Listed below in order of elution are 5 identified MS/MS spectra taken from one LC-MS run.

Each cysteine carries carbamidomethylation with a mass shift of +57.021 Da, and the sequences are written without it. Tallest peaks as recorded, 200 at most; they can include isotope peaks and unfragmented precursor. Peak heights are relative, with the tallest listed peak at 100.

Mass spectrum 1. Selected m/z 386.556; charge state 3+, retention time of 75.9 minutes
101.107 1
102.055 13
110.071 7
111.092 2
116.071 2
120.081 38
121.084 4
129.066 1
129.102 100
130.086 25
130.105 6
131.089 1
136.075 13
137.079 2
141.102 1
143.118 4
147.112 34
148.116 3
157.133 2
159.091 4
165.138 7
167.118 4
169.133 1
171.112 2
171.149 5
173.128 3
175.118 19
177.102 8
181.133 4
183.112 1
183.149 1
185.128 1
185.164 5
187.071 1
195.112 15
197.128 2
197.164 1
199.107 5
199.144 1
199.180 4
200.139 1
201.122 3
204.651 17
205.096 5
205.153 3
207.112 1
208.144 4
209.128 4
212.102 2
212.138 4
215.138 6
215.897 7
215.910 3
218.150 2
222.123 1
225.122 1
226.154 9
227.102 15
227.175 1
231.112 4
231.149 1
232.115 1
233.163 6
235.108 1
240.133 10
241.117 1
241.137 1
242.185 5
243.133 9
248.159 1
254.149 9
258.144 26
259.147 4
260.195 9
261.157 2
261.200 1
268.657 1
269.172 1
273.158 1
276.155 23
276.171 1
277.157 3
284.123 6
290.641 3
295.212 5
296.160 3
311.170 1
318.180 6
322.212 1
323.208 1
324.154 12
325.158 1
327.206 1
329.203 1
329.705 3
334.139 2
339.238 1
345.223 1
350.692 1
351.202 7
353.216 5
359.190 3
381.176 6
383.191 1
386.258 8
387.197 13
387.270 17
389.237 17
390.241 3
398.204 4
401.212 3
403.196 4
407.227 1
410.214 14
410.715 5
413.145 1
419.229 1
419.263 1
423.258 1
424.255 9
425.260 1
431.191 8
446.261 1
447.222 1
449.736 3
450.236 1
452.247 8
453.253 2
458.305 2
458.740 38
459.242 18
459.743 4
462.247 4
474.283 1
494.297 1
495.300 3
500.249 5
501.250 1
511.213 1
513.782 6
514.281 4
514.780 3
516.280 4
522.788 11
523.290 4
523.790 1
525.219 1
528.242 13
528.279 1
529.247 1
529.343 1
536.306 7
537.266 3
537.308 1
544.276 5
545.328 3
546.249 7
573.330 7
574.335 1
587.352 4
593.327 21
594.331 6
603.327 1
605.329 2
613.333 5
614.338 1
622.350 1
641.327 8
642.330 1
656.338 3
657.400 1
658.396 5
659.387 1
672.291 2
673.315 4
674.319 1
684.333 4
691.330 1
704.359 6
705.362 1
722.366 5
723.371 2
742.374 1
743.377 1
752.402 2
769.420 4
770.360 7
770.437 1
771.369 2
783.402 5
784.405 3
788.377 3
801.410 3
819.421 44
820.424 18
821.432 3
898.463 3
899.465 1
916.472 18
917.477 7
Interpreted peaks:
y1-H2O: 129.10
y7: 819.42
immonium F: 120.08
y8^2: 458.74
y1: 147.11
y2-H2O: 258.14
y1-NH3: 130.09
y2: 276.16
y5: 593.33
y8^2 M+1: 459.24
y7 M+1: 820.42
y8: 916.47
y3: 389.24
y7^2: 410.21
int(PPEGF): 528.24
immonium E: 102.06
int(PPE): 324.15
y9^2: 522.79
int(PEGF): 431.19
int(KPPE): 452.25
int(PPEGFL): 641.33
y4: 536.31
y8 M+1: 917.48
y1-H2O M+1: 130.11
int(GFL): 318.18
int(PEG): 284.12
y5 M+1: 594.33
int(PPEG): 381.18
y9-H2O^2: 513.78
y6-H2O: 704.36
y7^2 M+1: 410.72
y6: 722.37
b2: 242.19
int(PEGFL): 544.28
b7: 769.42
int(PEGFLE): 673.32
y8^2 M+2: 459.74
y9^2 M+1: 523.29
y2-H2O M+1: 259.15
y9-H2O^2 M+1: 514.28
immonium F M+1: 121.08
y3 M+1: 390.24
y7 M+2: 821.43
y7-H2O^2: 401.21
y8-H2O: 898.46
y2 M+1: 277.16
y9-H2O^2 M+2: 514.78
y8-H2O^2: 449.74
y7-H2O: 801.41
y1 M+1: 148.12
b6-NH3: 605.33
b7-NH3: 752.40
int(EGF): 334.14
y6 M+1: 723.37
int(KPPE) M+1: 453.25
int(PPEGFL) M+1: 642.33
y8-H2O^2 M+1: 450.24
b3-NH3: 322.21
y1-NH3 M+1: 131.09
b4-NH3: 419.26
y4 M+1: 537.31
y9^2 M+2: 523.79
int(PPEGF) M+1: 529.25
int(EGFL): 447.22
int(KPP): 323.21
y8-H2O M+1: 899.47
b3: 339.24
int(PPE) M+1: 325.16
immonium K: 101.11
y4^2: 268.66
int(PEGFLE) M+1: 674.32
b6: 622.35
y6-H2O M+1: 705.36
Best hit: IKPPEGFLEK (99%)
Modified residues: none; Neutral mass: 1156.646 Da; Order not shown by the fragments: none

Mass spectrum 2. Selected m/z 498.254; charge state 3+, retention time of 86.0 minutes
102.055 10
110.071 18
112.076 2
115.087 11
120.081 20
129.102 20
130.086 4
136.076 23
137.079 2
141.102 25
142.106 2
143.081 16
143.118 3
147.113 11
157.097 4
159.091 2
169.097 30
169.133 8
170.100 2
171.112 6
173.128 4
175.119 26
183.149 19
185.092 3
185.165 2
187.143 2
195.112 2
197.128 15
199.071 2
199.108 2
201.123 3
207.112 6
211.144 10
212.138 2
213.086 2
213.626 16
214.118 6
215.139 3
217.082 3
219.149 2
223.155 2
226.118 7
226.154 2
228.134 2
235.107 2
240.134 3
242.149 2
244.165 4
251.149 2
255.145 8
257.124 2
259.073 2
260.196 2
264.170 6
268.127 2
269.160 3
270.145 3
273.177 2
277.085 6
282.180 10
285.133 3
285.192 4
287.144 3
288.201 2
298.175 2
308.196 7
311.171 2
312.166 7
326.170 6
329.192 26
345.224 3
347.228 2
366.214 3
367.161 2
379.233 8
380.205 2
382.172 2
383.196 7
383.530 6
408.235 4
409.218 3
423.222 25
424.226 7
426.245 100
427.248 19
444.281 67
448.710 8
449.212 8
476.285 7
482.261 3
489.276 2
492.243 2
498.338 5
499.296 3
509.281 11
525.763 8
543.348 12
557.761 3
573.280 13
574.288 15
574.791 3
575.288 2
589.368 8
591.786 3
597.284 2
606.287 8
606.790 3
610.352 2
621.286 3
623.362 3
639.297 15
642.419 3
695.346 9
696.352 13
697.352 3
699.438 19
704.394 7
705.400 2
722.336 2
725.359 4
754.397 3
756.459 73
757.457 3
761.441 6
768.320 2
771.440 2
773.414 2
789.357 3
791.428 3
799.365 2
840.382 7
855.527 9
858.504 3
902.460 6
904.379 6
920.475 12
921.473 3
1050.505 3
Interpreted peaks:
y4: 426.25
b2: 169.10
y3: 329.19
y1: 175.12
a2: 141.10
int(PPID): 423.22
y4 M+1: 427.25
y4^2: 213.63
y11-CH4SO^2: 574.29
int(PPIDSE): 639.30
y5: 573.28
b9: 920.48
y5-CH4SO: 509.28
b3: 282.18
immonium E: 102.06
y5-CH4SO^2: 255.15
b6: 589.37
b4: 379.23
y11^2: 606.29
y10-CH4SO^2: 525.76
b5: 476.29
int(PLP): 308.20
y3-NH3: 312.17
int(PPID) M+1: 424.23
y8-CH4SO: 840.38
b7: 704.39
int(PID): 326.17
b9-H2O: 902.46
b3-H2O: 264.17
y8: 904.38
y4-H2O: 408.24
y7-CH4SO: 725.36
y5^2: 287.14
y7: 789.36
y11^2 M+1: 606.79
b9 M+1: 921.47
y11-CH4SO^2 M+1: 574.79
y10^2: 557.76
y4-NH3: 409.22
b8: 791.43
y11-H2O^2: 597.28
b2 M+1: 170.10
a2 M+1: 142.11
p-H2O^3: 492.24
b7 M+1: 705.40
b8-H2O: 773.41
y11-CH4SO^2 M+2: 575.29
Best hit: APLPPIDSEM[+15.9949]PPGR (99%)
Modified residues: oxidation on M10; Neutral mass: 1491.740 Da; Order not shown by the fragments: A1-P2, P12-G13

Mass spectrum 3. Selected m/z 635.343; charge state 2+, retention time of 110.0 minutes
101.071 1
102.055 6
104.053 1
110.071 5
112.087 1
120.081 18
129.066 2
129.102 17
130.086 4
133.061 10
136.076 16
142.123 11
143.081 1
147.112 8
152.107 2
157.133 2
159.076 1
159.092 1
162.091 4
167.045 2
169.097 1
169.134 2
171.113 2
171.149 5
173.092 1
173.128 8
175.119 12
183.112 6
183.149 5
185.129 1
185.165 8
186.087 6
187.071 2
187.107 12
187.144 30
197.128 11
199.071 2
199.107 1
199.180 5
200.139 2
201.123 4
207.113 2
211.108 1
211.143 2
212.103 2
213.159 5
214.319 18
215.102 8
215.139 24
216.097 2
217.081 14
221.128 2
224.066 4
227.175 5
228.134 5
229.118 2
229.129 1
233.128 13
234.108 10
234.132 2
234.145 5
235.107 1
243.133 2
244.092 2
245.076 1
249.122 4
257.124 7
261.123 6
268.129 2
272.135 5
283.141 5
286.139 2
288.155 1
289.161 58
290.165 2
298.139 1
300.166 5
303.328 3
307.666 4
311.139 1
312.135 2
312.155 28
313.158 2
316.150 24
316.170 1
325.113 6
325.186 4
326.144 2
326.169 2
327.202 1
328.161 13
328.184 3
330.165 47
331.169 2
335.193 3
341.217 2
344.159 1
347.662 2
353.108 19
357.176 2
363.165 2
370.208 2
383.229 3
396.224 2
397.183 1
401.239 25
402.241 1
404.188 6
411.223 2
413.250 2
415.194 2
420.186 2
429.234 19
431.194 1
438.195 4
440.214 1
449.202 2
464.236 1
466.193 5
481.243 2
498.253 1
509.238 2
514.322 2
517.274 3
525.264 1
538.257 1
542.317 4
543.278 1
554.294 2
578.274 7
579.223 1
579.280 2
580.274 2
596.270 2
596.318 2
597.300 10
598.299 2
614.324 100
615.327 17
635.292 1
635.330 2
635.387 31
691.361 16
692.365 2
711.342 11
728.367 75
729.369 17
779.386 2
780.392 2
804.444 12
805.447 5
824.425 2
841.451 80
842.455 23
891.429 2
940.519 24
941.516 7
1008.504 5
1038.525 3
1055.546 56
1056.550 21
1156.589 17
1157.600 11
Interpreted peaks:
y5: 614.32
y7: 841.45
y6: 728.37
y2: 289.16
y9: 1055.55
b3: 330.17
a2: 187.14
b3-H2O: 312.16
a4: 401.24
int(TDV): 316.15
y8: 940.52
b2: 215.14
y7 M+1: 842.46
y9 M+1: 1056.55
b4: 429.23
y5 M+1: 615.33
y10: 1156.59
y6 M+1: 729.37
int(TD): 217.08
y1: 175.12
int(DV-CO): 187.11
b2-H2O: 197.13
y6-NH3: 711.34
y10 M+1: 1157.60
y5-NH3: 597.30
int(VL-CO): 185.17
int(DV): 215.10
y8 M+1: 941.52
y3: 404.19
int(PL-CO): 183.15
int(LN): 228.13
int(VL): 213.16
y2-NH3: 272.14
int(LD-CO): 201.12
b5: 542.32
int(LNP): 325.19
y5^2: 307.67
y4: 517.27
int(DVL): 328.18
y9-NH3: 1038.53
b3 M+1: 331.17
y2 M+1: 290.17
y7-NH3: 824.43
b4-H2O: 411.22
int(TD-H2O): 199.07
y5-NH3 M+1: 598.30
int(LN-CO): 200.14
int(PL): 211.14
int(PLD): 326.17
int(LD): 229.12
a5: 514.32
int(NP): 212.10
b3-H2O M+1: 313.16
y5-H2O: 596.32
int(NPLD): 440.21
a4 M+1: 402.24
int(TDV-H2O): 298.14
immonium R-NH3: 112.09
int(VLN): 327.20
Best hit: ITDVLNPLDNR (99%)
Modified residues: none; Neutral mass: 1268.671 Da; Order not shown by the fragments: none

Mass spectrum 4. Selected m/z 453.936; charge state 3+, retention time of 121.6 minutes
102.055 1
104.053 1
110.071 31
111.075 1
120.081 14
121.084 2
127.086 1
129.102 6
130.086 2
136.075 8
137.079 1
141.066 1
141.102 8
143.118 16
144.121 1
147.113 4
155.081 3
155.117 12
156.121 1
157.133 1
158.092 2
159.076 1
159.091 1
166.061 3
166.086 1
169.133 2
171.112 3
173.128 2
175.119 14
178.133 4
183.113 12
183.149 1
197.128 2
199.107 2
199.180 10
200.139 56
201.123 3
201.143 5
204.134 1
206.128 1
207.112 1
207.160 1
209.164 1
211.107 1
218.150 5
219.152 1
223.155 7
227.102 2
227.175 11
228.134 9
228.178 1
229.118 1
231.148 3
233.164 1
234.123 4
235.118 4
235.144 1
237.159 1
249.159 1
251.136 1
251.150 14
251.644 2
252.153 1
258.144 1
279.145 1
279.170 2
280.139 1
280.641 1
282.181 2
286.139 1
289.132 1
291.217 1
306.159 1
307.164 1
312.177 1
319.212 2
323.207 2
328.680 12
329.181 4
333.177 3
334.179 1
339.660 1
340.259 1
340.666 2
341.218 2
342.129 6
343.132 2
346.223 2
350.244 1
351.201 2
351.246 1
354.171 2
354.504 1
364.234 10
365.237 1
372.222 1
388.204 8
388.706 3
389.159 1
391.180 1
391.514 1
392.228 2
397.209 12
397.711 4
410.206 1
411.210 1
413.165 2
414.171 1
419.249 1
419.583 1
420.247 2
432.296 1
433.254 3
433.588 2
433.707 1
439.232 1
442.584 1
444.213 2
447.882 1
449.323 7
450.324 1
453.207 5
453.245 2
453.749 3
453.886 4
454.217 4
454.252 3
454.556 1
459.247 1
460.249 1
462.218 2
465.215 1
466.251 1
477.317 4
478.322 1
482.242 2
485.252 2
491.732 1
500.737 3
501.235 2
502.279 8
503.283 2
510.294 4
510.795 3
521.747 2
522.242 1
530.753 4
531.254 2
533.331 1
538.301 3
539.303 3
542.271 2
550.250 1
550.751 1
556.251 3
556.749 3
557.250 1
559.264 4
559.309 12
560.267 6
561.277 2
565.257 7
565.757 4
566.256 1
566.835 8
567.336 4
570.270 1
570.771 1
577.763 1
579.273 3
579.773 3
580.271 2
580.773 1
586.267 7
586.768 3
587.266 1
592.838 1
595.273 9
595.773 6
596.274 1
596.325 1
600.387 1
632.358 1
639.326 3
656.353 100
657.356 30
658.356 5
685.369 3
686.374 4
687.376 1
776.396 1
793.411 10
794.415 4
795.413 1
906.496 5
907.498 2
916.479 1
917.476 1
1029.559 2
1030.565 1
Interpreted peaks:
y6: 656.35
a2: 200.14
immonium H: 110.07
y6 M+1: 657.36
y1: 175.12
int(LH): 251.15
y7^2: 397.21
y6^2: 328.68
int(IL): 227.18
y7: 793.41
int(IL-CO): 199.18
int(LLH): 364.23
b2: 228.13
y3-NH3: 388.20
y4: 502.28
y10^2: 566.84
int(LH-CO): 223.16
y8: 906.50
y6 M+2: 658.36
a2 M+1: 201.14
int(LLLH): 477.32
int(HP): 235.12
y9^2: 510.29
y7 M+1: 794.42
y6^2 M+1: 329.18
y7^2 M+1: 397.71
y10^2 M+1: 567.34
y6-NH3: 639.33
y9^2 M+1: 510.80
int(PG): 155.08
y4^2: 251.64
int(PGPV): 351.20
y8 M+1: 907.50
b3: 341.22
b3-H2O: 323.21
int(PV): 197.13
y1-NH3: 158.09
int(PGPVM): 482.24
y4 M+1: 503.28
y4-NH3: 485.25
int(PV-CO): 169.13
y5-NH3: 542.27
immonium H M+1: 111.08
int(ILL): 340.26
y2: 306.16
int(LLH) M+1: 365.24
int(LH) M+1: 252.15
int(LLLH) M+1: 478.32
b2-NH3: 211.11
y7 M+2: 795.41
int(IL) M+1: 228.18
int(PG-CO): 127.09
y2-NH3: 289.13
immonium M: 104.05
Best hit: NILLLHPGPVMR (98%)
Modified residues: none; Neutral mass: 1358.786 Da; Order not shown by the fragments: N1-I2, P7-G8, P9-V10
Looks chimeric with: KFYVFLPEDAK [z=3] - y1 147.11, y2 218.15, y3 333.18, b3 439.23, y4 462.22, b4 538.30, b5 685.37

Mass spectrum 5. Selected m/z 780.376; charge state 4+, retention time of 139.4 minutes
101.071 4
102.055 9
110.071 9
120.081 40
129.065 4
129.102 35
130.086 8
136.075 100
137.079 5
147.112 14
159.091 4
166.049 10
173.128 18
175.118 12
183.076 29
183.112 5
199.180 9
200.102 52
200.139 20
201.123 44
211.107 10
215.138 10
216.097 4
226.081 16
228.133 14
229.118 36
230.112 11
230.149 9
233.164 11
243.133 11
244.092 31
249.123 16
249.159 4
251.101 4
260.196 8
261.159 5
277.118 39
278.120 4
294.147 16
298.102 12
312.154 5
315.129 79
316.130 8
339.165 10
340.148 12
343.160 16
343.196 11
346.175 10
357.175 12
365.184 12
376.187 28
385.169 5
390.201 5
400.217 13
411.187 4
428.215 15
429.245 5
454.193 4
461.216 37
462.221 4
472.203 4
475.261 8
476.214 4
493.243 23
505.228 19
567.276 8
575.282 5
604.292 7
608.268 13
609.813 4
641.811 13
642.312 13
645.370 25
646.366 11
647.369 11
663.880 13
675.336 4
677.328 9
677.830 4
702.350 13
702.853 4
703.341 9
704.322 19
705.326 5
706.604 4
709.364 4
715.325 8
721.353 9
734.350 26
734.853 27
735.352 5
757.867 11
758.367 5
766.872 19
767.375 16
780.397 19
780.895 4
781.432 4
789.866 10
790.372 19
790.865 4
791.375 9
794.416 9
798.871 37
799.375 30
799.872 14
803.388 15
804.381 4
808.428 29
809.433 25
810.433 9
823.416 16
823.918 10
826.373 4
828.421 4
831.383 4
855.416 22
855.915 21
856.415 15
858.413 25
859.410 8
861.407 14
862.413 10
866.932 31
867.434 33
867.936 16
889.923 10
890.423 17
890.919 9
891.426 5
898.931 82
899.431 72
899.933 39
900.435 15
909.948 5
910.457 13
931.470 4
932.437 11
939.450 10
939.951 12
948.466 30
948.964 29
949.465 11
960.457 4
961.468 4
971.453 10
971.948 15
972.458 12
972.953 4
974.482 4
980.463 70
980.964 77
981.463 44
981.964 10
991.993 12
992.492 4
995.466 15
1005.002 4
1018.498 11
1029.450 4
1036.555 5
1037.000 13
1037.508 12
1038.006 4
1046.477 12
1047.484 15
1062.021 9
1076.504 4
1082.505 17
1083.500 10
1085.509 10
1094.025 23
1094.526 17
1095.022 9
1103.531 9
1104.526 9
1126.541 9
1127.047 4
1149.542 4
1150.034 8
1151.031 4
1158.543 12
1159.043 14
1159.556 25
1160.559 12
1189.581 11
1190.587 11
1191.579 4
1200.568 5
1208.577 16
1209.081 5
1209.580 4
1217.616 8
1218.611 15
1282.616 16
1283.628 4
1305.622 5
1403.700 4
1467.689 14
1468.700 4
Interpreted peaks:
immonium Y: 136.08
y16^2: 898.93
b3: 315.13
y17^2 M+1: 980.96
y16^2 M+1: 899.43
y17^2: 980.46
b2: 200.10
y17^2 M+2: 981.46
int(SL): 201.12
immonium F: 120.08
y2-NH3: 277.12
y16^2 M+2: 899.93
y14^2: 798.87
int(DL): 229.12
y1-H2O: 129.10
y16-CH4SO^2 M+1: 867.43
y16-CH4SO^2: 866.93
int(QD): 244.09
y14^2 M+1: 799.38
y17-CH4SO^2: 948.47
b2-NH3: 183.08
y17-CH4SO^2 M+1: 948.96
int(DLF): 376.19
y13^2 M+1: 734.85
y13^2: 734.35
y7: 858.41
b10: 1159.56
y19^2: 1094.03
y4: 493.24
y15^2: 855.42
y15^2 M+1: 855.92
int(NL-CO): 200.14
y14-CH4SO^2: 766.87
b6: 704.32
int(DLFE): 505.23
int(SL-CO): 173.13
y9: 1082.51
y19^2 M+1: 1094.53
y16-NH3^2: 890.42
y16-CH4SO^2 M+2: 867.94
y2: 294.15
y15-CH4SO^2: 823.42
int(VEN): 343.16
y14-CH4SO^2 M+1: 767.38
y11: 1282.62
y15^2 M+2: 856.42
y17-NH3^2: 971.95
b7: 803.39
y16^2 M+3: 900.44
b4: 428.22
y8: 995.47
y11-CH4SO: 1218.61
y14^2 M+2: 799.87
y1: 147.11
int(NL): 228.13
y13: 1467.69
y20^2 M+1: 1159.04
y11^2 M+1: 642.31
y5: 608.27
y18^2: 1037.00
a4: 400.22
y13-CH4SO^2: 702.35
y11^2: 641.81
y17-NH3^2 M+1: 972.46
b3-NH3: 298.10
y20^2: 1158.54
y18^2 M+1: 1037.51
b10 M+1: 1160.56
int(QDL): 357.18
y3: 365.18
b9: 1046.48
int(LF-CO): 233.16
y9-CH4SO: 1018.50
b8: 932.44
int(LE): 243.13
y17-CH4SO^2 M+2: 949.47
y15-CH4SO^2 M+1: 823.92
y17^2 M+3: 981.96
y16-H2O^2: 889.92
y14-H2O^2: 789.87
y19-NH3^2: 1085.51
y9 M+1: 1083.50
int(LE-CO): 215.14
y17-H2O^2: 971.45
immonium E: 102.06
immonium H: 110.07
y20-CH4SO^2: 1126.54
y2-CH4SO: 230.15
y7-CH4SO: 794.42
y6-H2O: 703.34
y19-CH4SO^2: 1062.02
y12^2: 677.33
y19^2 M+2: 1095.02
y16-NH3^2 M+1: 890.92
y6: 721.35
y1-NH3: 130.09
b3 M+1: 316.13
y7 M+1: 859.41
y20-NH3^2: 1150.03
b6 M+1: 705.33
int(LFE): 390.20
b5: 575.28
y4-CH4SO: 429.25
int(SL-H2O): 183.11
int(LF): 261.16
immonium Y M+1: 137.08
y16-NH3^2 M+2: 891.43
y13^2 M+2: 735.35
int(QD-CO): 216.10
y4-NH3: 476.21
y11-CH4SO^2: 609.81
b9-NH3: 1029.45
y13 M+1: 1468.70
y11 M+1: 1283.63
y8-CH4SO: 931.47
y18^2 M+2: 1038.01
immonium Q: 101.07
y13-CH4SO^2 M+1: 702.85
y13-CH4SO: 1403.70
y20-H2O^2: 1149.54
y18-CH4SO^2: 1005.00
b4-NH3: 411.19
y20-CH4SO^2 M+1: 1127.05
y2-NH3 M+1: 278.12
y12^2 M+1: 677.83
int(YS): 251.10
y17-NH3^2 M+2: 972.95
int(EVEN): 472.20
Best hit: AQDLFEVENLYSLENASLSHHLDQAM[+15.9949]K (99%)
Modified residues: oxidation on M26; Neutral mass: 3117.475 Da; Order not shown by the fragments: A1-Q2, S17-L18

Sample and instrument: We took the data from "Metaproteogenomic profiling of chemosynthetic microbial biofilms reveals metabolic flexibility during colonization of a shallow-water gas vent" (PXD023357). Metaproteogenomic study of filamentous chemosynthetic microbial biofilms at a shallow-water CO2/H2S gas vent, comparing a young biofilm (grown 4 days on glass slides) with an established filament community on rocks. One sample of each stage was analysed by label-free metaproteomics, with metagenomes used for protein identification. Proteins extracted in Laemmli buffer with DTT, sonication, 95 °C, then urea; SDS-PAGE in-gel tryptic digest; label-free nanoLC-MS/MS on C18 with Q Exactive HF, data-dependent top-20 HCD; X!Tandem search against metagenomes. Experimental condition: organism: microbial mat metagenome (Epsilon- and Gammaproteobacteria); material: filamentous microbial biofilm; setting: shallow-water marine gas vent, about 3 m depth; extract: total protein, Laemmli buffer and urea, in-gel trypsin digest; method: label-free nanoLC-MS/MS, C18, Q Exactive HF, data-dependent acquisition. Proteolysis was carried out with trypsin.